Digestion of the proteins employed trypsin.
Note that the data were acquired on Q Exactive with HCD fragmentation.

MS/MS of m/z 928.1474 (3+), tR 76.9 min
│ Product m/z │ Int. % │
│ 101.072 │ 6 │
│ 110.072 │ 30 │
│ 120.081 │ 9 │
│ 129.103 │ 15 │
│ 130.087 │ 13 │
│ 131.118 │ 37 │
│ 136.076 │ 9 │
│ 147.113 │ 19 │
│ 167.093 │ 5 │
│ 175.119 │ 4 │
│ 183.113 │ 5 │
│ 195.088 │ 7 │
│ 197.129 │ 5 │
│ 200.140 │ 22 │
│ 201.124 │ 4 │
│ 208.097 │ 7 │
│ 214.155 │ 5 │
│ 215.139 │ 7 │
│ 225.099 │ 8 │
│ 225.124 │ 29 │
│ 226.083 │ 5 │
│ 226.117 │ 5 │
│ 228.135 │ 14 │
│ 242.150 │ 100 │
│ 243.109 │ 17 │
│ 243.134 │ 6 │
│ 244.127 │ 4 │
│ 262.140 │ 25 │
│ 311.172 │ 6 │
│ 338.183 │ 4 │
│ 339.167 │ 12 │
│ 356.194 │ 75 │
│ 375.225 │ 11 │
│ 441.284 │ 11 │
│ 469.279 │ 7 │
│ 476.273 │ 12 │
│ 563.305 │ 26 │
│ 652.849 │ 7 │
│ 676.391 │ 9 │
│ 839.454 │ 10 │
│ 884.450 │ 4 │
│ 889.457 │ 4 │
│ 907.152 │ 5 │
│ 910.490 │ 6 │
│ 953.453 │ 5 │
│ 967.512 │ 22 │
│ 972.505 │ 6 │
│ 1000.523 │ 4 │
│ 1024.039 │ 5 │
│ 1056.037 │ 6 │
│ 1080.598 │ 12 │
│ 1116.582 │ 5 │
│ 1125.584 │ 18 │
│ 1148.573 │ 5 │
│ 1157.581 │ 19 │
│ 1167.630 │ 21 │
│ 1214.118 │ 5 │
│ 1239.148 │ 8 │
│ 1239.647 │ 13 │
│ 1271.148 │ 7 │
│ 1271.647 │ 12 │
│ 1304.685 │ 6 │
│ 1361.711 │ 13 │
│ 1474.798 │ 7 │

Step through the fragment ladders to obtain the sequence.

The precursor's neutral mass is 2781.420 Da, given m/z 928.1474 and charge 3+.

Beginning at water plus a proton (19.018), read the y ions from the C-terminus:
y1 147.113: +128.095 = K
y2 262.140: +115.027 = D
y3 375.225: +113.085 = L/I
y4 476.273: +101.048 = T
y5 563.305: +87.032 = S
y6 676.391: +113.086 = L/I
y7 839.454: +163.063 = Y
y8 910.490: +71.036 = A
y9 967.512: +57.022 = G
y10 1080.598: +113.086 = L/I
y11 1167.630: +87.032 = S
y12 1304.685: +137.055 = H
y13 1361.711: +57.026 = G
y14 1474.798: +113.087 = L/I
From the last y ion to the intact peptide (MH+): 1307.63 = a gap (residues unknown)

From the N-terminus, the b series, with one proton (1.007) as its origin:
b2 242.150: +241.143 = a gap that may be L/I + Q (this step gives no order)
b3 356.194: +114.044 = N
b4 469.279: +113.085 = L/I

Across the two ladders, b 469.279 to the complement of y 1474.798: 839.36 = a gap (residues unknown)

These singly charged ions give only part of the sequence: [241.143]NL[839.36]LGHSLGAYLSTLDK. I and L are not distinguished.

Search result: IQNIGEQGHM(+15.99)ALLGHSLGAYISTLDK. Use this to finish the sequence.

Gap 241.143 -> IQ (241.143)
Gap 839.36 -> GEQGHM(+15.99)AL (839.360)
Its calculated mass is 2781.412 Da, and the precursor gives 2781.420.

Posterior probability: 0.99
Fragment assignments: y1 147.113, y2 262.140, y3 375.225, y4 476.273, y5 563.305, y6 676.391, y7 839.454, y8 910.490, y9 967.512, y10 1080.598, y11 1167.630, y12 1304.685, y12 2+ 652.849, y13 1361.711, y14 1474.798, y19 2+ 1000.523, y22 2+ 1157.581, y23 2+ 1214.118, y24 2+ 1271.148, b2 242.150, b3 356.194, b4 469.279, y1-H2O 129.103, y1-NH3 130.087, y2-H2O 244.127, y20-NH3 2+ 1056.037, y22-CH4SO 2+ 1125.584, y22-H2O 2+ 1148.573, y24-CH4SO 2+ 1239.148, b2-NH3 225.124, b3-H2O 338.183, b3-NH3 339.167, a2 214.155, a4 441.284, int GH-CO 167.093, int SL-H2O 183.113, int GH 195.088, int TL-H2O 197.129, int NI-CO 200.140, int SL 201.124, int TL 215.139, int HS 225.099, int NI 228.135, int QN 243.109, imm. Q 101.072, imm. H 110.072, imm. Y 136.076, y24-CH4SO 2+ isotope 1239.647, y24 2+ isotope 1271.647